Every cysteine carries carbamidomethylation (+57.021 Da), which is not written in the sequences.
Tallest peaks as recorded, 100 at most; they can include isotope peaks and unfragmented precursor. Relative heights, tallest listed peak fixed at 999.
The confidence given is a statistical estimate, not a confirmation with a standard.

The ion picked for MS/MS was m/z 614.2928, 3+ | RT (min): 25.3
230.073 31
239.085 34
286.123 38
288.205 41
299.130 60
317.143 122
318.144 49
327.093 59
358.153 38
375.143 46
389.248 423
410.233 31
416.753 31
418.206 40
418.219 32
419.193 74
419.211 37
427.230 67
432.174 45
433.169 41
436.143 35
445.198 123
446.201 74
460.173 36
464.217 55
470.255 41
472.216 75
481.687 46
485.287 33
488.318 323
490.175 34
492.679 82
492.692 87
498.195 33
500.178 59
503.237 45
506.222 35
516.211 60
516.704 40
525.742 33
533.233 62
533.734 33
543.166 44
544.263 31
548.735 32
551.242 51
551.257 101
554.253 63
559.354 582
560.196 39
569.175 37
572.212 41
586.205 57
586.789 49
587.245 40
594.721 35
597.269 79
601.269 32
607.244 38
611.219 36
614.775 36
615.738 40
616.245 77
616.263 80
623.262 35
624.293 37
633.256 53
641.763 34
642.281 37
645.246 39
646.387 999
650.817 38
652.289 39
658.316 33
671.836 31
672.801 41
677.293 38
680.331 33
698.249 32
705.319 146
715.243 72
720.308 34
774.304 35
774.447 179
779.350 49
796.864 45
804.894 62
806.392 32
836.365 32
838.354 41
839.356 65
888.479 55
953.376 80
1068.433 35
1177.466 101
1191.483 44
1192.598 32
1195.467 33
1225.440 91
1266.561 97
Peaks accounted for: 646.387 y6, 559.354 y5, 389.248 y3, 488.318 y4, 774.447 y7, 705.319 b7-H2O, 317.143 b3, 551.257 y10-NH3^2, 1177.466 b11-H2O, 953.376 b9, 533.233 b5-H2O, 804.894 y15-NH3^2, 299.130 b3-H2O, 888.479 y8, 464.217 b4, 551.242 b5, 318.144 b3 isotope, 586.789 y11-NH3^2, 288.205 y2, 838.354 b8, 652.289 b6, 624.293 a6, 680.331 y13-H2O^2, 1195.467 b11
Hits:
1. SQTFSTADDNQSAVTIR - 99%
Modified residues: none; Elemental formula: C75H121N23O31; Theoretical neutral mass: 1839.8599 Da; Cleavages seen: 12 of 16; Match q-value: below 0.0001; From protein: Chaperone protein DnaK (dnaK, P20442); Location: 418-434; Protein's organism: Caulobacter vibrioides

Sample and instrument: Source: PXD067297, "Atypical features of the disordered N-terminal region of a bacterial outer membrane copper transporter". The biological source of the sample is Caulobacter vibrioides NA1000. Sample details: strain: NA1000; medium: PYE. Protein cleavage by trypsin. The mass spectrometer used for acquisition was timsTOF Pro.